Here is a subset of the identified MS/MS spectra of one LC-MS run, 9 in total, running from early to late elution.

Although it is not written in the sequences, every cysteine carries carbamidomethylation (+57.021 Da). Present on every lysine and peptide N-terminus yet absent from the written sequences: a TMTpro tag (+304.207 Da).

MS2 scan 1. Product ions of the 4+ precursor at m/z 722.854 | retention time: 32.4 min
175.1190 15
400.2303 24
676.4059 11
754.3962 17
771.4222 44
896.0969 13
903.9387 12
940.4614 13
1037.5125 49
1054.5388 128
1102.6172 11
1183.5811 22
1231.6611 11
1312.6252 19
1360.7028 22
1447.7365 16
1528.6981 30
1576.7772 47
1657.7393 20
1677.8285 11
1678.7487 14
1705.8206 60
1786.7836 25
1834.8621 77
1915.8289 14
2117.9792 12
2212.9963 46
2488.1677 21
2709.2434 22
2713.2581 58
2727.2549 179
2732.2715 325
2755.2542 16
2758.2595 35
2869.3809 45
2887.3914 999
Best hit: SQRPSLEEESEEEPGEGGTRPGAR [very strong, 99%]
PTMs: only the fixed ones | Chemical formula: C111[13C]7H191N35[15N]2O47 | Matched intensity: 30%
Annotation: 175.1190 y1 | 400.2303 y4 | 676.4059 b3 | 754.3962 y8-NH3 | 771.4222 y8 | 940.4614 y10-NH3 | 1037.5125 y11-NH3 | 1054.5388 y11 | 1102.6172 b7 | 1183.5811 y12 | 1231.6611 b8 | 1312.6252 y13 | 1360.7028 b9 | 1447.7365 b10 | 1528.6981 y15 | 1576.7772 b11 | 1657.7393 y16 | 1677.8285 a12 | 1705.8206 b12 | 1786.7836 y17 | 1834.8621 b13 | 1915.8289 y18 | 2117.9792 b16 | 2212.9963 y21

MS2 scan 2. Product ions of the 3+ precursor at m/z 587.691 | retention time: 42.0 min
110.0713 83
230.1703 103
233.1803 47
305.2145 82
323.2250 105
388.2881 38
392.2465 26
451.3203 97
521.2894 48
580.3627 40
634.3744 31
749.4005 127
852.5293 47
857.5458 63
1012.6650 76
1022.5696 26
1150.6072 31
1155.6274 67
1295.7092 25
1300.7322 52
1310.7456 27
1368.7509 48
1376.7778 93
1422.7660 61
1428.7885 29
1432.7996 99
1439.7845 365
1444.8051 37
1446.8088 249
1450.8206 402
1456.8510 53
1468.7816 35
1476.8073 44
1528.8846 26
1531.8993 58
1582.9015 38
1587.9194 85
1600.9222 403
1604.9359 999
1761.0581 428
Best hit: SEIDKEK [strong, 85%] or SELDKEK [very weak, 5%]
These differ only by I and L, which have the same mass.
PTMs: only the fixed ones | Chemical formula: C59[13C]21H136N12[15N]6O24 | Matched intensity: 20%
Annotation for the first candidate: 305.2145 whole tag | 392.2465 b1 | 451.3203 y1 | 521.2894 b2 | 580.3627 y2 | 634.3744 b3 | 749.4005 b4 | 1012.6650 y3 | 1310.7456 b6 | 1761.0581 parent

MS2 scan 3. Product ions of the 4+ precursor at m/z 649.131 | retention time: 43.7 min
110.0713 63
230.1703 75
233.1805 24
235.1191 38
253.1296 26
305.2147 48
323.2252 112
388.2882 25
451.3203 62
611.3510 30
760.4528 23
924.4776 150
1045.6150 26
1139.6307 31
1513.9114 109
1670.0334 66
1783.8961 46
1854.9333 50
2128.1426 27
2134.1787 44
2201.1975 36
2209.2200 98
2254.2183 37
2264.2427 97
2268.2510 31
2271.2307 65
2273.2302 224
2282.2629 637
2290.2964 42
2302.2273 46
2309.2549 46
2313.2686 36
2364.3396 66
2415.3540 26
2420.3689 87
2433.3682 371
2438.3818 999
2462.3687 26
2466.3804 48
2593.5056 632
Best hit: EEIKKEPSECK [strong, 90%]
PTMs: only the fixed ones | Chemical formula: C89[13C]28H197N19[15N]8O34S | Matched intensity: 21% | Protein's organism: Rattus norvegicus
Annotation: 305.2147 whole tag | 451.3203 y1 | 611.3510 y2 | 924.4776 y5 | 1670.0334 b6 | 2593.5056 parent

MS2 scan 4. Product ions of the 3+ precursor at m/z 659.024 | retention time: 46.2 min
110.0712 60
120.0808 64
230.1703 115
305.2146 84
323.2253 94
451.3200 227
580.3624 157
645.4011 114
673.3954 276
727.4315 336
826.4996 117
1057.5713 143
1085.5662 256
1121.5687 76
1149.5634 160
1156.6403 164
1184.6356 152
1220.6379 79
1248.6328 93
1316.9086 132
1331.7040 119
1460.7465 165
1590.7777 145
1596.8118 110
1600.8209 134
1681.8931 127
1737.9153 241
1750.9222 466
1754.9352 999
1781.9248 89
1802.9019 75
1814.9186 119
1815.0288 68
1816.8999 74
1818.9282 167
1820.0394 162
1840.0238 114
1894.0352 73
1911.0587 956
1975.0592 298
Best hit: RPDM[+15.9949]NSQVFEK [very strong, 99%]
PTMs: oxidation on M4 | Chemical formula: C73[13C]14H141N19[15N]4O26S | Matched intensity: 36%
Annotation: 120.0808 imm F | 305.2146 whole tag | 451.3200 y1 | 580.3624 y2 | 645.4011 a3 | 673.3954 b3 | 727.4315 y3 | 826.4996 y4 | 1085.5662 b7-CH4SO | 1121.5687 a7 | 1149.5634 b7 | 1184.6356 b8-CH4SO | 1220.6379 a8 | 1248.6328 b8 | 1331.7040 b9-CH4SO | 1460.7465 b10-CH4SO | 1975.0592 parent

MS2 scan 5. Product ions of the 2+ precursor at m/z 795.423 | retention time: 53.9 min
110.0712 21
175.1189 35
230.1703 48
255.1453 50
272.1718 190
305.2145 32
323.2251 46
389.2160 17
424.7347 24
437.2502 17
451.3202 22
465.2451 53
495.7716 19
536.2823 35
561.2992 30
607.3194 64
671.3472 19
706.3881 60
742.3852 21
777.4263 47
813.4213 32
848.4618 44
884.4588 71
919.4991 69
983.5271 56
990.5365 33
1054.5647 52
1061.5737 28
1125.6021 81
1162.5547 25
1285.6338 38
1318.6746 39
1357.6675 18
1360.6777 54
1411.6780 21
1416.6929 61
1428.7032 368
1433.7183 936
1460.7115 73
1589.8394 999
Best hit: CAAVAAAAAAGEPR [very strong, 99%]
PTMs: only the fixed ones | Chemical formula: C60[13C]7H113N19[15N]2O21S | Matched intensity: 54% | Protein's organism: Rattus norvegicus
Annotation: 175.1189 y1 | 255.1453 y2-NH3 | 272.1718 y2 | 305.2145 whole tag | 437.2502 a1 | 465.2451 b1 | 536.2823 b2 | 607.3194 b3 | 671.3472 y7 | 706.3881 b4 | 742.3852 y8 | 777.4263 b5 | 813.4213 y9 | 848.4618 b6 | 884.4588 y10 | 919.4991 b7 | 983.5271 y11 | 990.5365 b8 | 1054.5647 y12 | 1061.5737 b9 | 1125.6021 y13 | 1318.6746 b12 | 1589.8394 parent

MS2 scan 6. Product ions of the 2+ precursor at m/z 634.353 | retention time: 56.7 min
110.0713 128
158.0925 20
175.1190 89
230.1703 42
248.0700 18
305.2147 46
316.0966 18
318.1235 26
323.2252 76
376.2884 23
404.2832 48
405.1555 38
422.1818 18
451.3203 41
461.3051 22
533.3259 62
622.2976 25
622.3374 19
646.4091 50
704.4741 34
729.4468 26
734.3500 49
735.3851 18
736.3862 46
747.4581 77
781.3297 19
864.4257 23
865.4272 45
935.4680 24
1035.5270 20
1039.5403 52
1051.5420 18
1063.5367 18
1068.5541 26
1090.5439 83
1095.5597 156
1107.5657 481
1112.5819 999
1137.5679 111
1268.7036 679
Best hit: VEITVSCR [strong, 90%]
PTMs: only the fixed ones | Chemical formula: C47[13C]7H95N13[15N]2O17S | Matched intensity: 15% | Protein's organism: Rattus norvegicus
Annotation: 158.0925 y1-NH3 | 175.1190 y1 | 305.2147 whole tag | 318.1235 y2-NH3 | 376.2884 a1 | 404.2832 b1 | 405.1555 y3-NH3 | 422.1818 y3 | 533.3259 b2 | 622.2976 y5 | 646.4091 b3 | 729.4468 b4-H2O | 735.3851 y6 | 747.4581 b4 | 864.4257 y7

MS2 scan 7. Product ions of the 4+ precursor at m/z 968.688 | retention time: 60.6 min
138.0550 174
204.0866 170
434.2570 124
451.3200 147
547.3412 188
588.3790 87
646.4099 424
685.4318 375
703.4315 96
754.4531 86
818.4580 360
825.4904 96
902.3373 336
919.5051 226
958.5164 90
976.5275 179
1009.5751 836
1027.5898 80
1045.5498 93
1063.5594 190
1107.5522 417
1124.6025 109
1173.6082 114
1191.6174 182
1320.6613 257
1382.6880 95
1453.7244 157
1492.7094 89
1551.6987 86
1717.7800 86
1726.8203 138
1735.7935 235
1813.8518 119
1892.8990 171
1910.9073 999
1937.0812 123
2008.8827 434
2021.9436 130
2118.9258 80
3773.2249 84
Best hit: ELVGDTGSQEGDNEQPSGSEAEEDPSAS[+79.9663]PHK [very strong, 99%]
PTMs: phosphorylation on S28 | Chemical formula: C143[13C]14H246N39[15N]4O68P | Matched intensity: 85% | Protein's organism: Rattus norvegicus
Annotation: 434.2570 b1 | 451.3200 y1 | 547.3412 b2 | 588.3790 y2 | 646.4099 b3 | 685.4318 y3 | 703.4315 b4 | 754.4531 y4-H3PO4 | 818.4580 b5 | 825.4904 y5-H3PO4 | 919.5051 b6 | 958.5164 b7-H2O | 976.5275 b7 | 1009.5751 y7-H3PO4 | 1045.5498 b8-H2O | 1063.5594 b8 | 1107.5522 y7 | 1124.6025 y8-H3PO4 | 1173.6082 b9-H2O | 1191.6174 b9 | 1320.6613 b10 | 1382.6880 y10-H3PO4 | 1453.7244 y11-H3PO4 | 1492.7094 b12 | 1551.6987 y11 | 1717.7800 b14-H2O | 1726.8203 y14-H3PO4 | 1735.7935 b14 | 1813.8518 y15-H3PO4 | 1910.9073 y16-H3PO4 | 2008.8827 y16 | 2118.9258 y17-H2O

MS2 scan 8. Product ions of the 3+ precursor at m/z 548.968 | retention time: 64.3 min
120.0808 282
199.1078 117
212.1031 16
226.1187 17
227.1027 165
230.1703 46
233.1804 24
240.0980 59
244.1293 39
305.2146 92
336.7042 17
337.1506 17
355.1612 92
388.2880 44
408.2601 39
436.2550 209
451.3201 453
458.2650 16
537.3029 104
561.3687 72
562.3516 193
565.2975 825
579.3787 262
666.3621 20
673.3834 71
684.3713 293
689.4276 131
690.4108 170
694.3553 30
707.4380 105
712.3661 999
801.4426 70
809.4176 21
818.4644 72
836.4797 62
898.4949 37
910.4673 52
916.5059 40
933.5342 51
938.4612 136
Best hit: MEFPEQQK [very strong, 99%]
PTMs: only the fixed ones | Chemical formula: C61[13C]14H119N13[15N]4O21S | Matched intensity: 92% | Protein's organism: Rattus norvegicus
Annotation: 120.0808 imm F | 199.1078 internal PE-CO | 227.1027 internal PE | 305.2146 whole tag | 337.1506 internal PEQ-H2O | 355.1612 internal PEQ | 408.2601 a1 | 436.2550 b1 | 451.3201 y1 | 458.2650 y5-H2O^2 | 537.3029 a2 | 561.3687 y2-H2O | 562.3516 y2-NH3 | 565.2975 b2 | 579.3787 y2 | 684.3713 a3 | 689.4276 y3-H2O | 690.4108 y3-NH3 | 694.3553 b3-H2O | 707.4380 y3 | 712.3661 b3 | 809.4176 b4 | 818.4644 y4-H2O | 836.4797 y4 | 910.4673 a5 | 916.5059 y5-NH3 | 933.5342 y5 | 938.4612 b5

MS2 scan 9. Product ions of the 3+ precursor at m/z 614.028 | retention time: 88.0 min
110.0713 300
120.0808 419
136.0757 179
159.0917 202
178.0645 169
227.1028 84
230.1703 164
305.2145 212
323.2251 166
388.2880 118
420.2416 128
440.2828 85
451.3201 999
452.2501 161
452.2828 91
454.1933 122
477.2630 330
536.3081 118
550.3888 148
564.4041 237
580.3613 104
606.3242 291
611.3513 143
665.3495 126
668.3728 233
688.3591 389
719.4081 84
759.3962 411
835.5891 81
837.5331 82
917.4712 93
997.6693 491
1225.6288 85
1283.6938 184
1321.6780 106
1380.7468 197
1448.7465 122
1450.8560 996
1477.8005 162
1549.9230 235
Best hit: M[+15.9949]PGLESVEILK [very strong, 98%]
PTMs: oxidation on M1 | Chemical formula: C70[13C]14H144N14[15N]4O24S | Matched intensity: 23% | Protein's organism: Rattus norvegicus
Annotation: 305.2145 whole tag | 451.3201 y1 | 452.2501 b1 | 564.4041 y2 | 606.3242 b3 | 719.4081 b4 | 917.4712 b6-H2O

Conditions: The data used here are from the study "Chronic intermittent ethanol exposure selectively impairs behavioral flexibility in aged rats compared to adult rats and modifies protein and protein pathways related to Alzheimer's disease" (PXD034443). Sample from Rattus norvegicus. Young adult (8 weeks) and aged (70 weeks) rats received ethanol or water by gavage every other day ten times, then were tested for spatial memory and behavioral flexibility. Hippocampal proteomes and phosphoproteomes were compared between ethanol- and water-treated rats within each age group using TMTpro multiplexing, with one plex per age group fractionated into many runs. Conditions of this sample: material: hippocampus; time: young adult (8 weeks old at start); tmt mix: ethanol gavage and water gavage rats; fraction: 1. The protease used was trypsin. For these measurements the instrument was Q Exactive HF.